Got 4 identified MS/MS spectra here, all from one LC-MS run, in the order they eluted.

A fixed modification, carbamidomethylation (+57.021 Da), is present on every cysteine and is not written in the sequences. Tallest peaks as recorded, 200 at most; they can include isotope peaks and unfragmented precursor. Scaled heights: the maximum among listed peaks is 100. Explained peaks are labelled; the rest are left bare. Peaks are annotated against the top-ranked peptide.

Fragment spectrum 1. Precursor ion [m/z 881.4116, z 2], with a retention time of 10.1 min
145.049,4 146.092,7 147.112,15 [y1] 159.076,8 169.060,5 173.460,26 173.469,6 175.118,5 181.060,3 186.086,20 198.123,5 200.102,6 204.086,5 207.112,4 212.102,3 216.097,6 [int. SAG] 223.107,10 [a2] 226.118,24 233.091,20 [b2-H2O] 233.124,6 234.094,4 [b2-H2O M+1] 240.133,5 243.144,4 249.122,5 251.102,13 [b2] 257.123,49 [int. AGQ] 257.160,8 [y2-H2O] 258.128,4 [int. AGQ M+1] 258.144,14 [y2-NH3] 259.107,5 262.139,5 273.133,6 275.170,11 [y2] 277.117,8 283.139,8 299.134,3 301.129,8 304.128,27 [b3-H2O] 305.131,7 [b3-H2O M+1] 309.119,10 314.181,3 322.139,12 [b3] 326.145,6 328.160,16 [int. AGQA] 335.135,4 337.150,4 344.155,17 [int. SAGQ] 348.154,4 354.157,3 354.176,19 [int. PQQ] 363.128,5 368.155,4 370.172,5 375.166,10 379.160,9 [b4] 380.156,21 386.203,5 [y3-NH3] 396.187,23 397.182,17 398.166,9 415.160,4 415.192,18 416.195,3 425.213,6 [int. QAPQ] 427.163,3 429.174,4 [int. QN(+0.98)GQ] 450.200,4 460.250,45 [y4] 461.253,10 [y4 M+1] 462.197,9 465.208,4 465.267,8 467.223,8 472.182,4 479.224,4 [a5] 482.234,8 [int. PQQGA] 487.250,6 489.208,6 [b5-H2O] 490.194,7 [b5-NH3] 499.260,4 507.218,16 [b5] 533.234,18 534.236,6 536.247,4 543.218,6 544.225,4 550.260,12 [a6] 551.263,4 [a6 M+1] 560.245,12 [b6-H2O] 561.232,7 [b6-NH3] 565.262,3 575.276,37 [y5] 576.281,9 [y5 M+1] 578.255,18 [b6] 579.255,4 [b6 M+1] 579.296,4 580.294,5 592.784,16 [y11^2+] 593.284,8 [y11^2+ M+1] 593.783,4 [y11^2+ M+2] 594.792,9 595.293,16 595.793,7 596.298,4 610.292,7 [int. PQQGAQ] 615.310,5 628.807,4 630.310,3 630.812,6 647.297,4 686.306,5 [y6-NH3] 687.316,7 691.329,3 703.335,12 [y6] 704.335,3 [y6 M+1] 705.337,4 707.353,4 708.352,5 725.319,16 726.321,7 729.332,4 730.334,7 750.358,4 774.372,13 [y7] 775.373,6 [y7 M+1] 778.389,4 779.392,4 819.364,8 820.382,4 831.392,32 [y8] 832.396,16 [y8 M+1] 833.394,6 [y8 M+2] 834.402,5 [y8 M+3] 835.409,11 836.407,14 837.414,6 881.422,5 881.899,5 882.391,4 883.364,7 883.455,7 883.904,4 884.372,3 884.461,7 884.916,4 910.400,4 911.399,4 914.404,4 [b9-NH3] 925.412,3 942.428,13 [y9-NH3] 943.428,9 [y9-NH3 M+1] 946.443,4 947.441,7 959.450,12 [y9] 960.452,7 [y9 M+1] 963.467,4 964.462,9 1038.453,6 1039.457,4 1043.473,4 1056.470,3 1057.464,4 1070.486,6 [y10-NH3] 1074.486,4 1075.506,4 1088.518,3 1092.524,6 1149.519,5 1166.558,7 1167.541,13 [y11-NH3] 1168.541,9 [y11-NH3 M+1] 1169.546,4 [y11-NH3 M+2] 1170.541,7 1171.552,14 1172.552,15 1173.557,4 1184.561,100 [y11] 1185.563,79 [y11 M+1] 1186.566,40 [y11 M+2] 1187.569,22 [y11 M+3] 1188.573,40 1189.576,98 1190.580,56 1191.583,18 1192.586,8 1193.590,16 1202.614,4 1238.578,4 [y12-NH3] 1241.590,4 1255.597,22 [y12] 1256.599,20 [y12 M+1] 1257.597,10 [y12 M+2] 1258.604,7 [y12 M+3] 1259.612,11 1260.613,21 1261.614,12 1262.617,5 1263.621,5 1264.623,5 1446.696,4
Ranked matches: {"YSAGQAPQQGAQN(+0.98)GQQK": "firm, 99%"}

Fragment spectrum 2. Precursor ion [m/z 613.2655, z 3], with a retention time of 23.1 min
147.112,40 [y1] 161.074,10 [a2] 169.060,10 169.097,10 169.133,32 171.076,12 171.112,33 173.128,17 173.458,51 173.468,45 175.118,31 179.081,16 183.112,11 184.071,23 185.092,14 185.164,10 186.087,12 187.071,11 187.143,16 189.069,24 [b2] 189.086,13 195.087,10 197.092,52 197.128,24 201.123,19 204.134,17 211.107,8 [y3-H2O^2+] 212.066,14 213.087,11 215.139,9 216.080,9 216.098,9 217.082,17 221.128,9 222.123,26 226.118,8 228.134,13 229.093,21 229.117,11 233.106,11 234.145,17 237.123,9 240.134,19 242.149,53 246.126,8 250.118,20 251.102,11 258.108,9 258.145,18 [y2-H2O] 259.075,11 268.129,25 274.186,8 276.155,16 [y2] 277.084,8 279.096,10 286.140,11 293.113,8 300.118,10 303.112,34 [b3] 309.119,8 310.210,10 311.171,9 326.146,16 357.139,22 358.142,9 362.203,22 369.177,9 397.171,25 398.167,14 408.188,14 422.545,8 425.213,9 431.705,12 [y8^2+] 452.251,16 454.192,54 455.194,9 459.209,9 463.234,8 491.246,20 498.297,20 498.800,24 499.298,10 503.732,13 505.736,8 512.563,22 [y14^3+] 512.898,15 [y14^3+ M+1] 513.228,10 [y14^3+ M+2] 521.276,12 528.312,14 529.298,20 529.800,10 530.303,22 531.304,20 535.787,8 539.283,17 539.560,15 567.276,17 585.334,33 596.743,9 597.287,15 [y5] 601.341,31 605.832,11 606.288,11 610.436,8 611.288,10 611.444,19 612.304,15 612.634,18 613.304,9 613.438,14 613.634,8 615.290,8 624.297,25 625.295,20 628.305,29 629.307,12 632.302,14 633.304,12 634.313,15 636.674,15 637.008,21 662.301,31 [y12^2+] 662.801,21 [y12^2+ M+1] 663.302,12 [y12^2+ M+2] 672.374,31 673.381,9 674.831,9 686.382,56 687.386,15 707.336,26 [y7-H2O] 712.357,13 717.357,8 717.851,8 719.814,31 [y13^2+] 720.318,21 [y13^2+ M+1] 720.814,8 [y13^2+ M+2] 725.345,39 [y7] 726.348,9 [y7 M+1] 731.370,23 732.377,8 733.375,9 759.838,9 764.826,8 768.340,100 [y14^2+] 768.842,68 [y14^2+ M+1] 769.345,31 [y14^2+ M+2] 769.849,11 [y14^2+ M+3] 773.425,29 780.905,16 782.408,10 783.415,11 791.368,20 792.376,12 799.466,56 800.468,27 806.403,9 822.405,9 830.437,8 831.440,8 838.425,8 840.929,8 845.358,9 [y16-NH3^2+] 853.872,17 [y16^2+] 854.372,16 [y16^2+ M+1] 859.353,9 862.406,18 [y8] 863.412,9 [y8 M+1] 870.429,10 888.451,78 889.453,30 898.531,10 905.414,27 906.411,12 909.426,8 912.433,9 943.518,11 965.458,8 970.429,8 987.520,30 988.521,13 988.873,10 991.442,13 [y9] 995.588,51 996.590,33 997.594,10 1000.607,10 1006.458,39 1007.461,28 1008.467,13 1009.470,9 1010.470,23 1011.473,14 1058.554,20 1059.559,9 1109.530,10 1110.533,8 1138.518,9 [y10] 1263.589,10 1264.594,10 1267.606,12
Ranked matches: {"MGNPDGQFEHGASAYEK": "firm, 99%"}

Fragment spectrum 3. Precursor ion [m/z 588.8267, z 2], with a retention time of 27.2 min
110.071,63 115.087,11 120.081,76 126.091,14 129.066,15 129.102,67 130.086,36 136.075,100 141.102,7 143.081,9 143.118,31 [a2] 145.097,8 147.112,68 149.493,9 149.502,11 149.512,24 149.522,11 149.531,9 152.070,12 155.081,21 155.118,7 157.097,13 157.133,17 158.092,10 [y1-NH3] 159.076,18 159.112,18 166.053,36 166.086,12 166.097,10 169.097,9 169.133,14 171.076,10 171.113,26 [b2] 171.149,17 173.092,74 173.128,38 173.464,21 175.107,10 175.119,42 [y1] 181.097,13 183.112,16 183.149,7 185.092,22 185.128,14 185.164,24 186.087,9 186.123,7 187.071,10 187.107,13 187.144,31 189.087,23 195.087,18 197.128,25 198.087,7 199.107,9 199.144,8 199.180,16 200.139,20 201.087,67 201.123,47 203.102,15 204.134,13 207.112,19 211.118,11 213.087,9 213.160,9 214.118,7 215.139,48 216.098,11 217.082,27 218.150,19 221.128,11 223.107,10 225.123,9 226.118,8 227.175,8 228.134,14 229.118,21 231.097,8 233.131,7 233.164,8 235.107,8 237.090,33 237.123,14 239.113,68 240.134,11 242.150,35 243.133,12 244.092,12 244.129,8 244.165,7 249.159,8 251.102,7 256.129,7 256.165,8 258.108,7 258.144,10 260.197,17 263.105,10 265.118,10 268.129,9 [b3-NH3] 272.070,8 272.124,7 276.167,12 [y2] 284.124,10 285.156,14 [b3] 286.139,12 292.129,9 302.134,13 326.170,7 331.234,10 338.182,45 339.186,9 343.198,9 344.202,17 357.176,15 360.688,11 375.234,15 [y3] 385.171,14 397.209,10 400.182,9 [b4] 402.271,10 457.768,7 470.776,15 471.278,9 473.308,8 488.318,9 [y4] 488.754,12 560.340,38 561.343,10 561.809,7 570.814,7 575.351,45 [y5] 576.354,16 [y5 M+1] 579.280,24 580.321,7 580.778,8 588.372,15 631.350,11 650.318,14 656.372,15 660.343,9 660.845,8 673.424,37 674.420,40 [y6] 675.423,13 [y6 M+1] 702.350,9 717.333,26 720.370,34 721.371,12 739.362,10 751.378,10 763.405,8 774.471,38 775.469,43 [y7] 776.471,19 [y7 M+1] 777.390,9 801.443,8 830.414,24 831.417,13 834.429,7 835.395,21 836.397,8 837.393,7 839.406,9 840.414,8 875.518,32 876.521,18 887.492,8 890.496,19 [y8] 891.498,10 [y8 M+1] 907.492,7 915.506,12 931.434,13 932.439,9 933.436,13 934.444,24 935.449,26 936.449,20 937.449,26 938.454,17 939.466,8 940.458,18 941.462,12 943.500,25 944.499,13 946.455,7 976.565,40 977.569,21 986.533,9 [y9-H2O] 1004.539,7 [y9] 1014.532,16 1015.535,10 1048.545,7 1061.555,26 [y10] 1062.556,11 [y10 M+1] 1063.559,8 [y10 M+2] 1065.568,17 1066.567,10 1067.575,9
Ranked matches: {"IGNDTVSIVTR picked at isotope +2": "good, 90%"}

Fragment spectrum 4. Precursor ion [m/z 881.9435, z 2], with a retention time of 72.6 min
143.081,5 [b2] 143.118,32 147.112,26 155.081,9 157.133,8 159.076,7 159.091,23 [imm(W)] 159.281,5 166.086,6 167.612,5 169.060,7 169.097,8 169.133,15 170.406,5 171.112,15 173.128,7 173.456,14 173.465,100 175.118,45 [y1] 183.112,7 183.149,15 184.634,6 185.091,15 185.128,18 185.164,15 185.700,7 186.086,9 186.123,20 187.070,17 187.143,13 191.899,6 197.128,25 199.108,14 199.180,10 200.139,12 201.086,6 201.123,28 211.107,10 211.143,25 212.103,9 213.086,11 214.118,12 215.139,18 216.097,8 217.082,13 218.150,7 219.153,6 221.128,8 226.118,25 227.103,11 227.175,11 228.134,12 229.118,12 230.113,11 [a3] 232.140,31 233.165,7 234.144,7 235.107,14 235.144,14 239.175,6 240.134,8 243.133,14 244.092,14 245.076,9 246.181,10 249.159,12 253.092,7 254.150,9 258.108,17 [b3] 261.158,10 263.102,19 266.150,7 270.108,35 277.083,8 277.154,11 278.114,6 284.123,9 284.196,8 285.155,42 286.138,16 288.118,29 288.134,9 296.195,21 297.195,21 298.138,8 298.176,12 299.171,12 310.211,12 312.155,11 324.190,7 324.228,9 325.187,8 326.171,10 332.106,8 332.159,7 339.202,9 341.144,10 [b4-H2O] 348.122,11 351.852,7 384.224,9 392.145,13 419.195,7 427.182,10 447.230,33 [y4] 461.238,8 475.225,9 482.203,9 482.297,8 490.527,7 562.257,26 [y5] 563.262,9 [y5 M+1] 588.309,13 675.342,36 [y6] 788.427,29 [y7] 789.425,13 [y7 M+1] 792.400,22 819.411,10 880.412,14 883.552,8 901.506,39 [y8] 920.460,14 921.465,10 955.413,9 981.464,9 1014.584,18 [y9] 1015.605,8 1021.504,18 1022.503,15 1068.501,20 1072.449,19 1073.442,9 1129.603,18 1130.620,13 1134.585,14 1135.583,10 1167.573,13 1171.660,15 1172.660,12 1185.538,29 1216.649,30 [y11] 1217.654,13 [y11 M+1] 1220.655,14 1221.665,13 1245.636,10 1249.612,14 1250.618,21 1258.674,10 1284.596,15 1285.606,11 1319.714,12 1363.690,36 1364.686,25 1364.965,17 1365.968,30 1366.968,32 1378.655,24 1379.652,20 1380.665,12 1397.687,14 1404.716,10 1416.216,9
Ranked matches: {"AADTWSDLLIIDQGSR picked at isotope +2": "firm, 99%"}

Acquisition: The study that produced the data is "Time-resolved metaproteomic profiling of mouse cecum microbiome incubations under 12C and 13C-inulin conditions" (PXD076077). Mouse cecal microbial communities were incubated anaerobically in diluted medium with inulin, either unlabeled or uniformly 13C-labeled, to trace substrate assimilation into proteins by proteomic stable isotope probing. Samples were taken over a 24-hour time course (0–24 h) with biological replicates and analysed by label-free metaproteomics. Cecal microbial cells incubated anaerobically at 37 °C in 10-fold diluted Gifu medium with 4 g/l inulin or U-13C-inulin; proteins trypsin-digested; label-free DDA LC-MS/MS on Orbitrap Fusion. Digested with trypsin. Instrument = Orbitrap Fusion; fragmentation = HCD.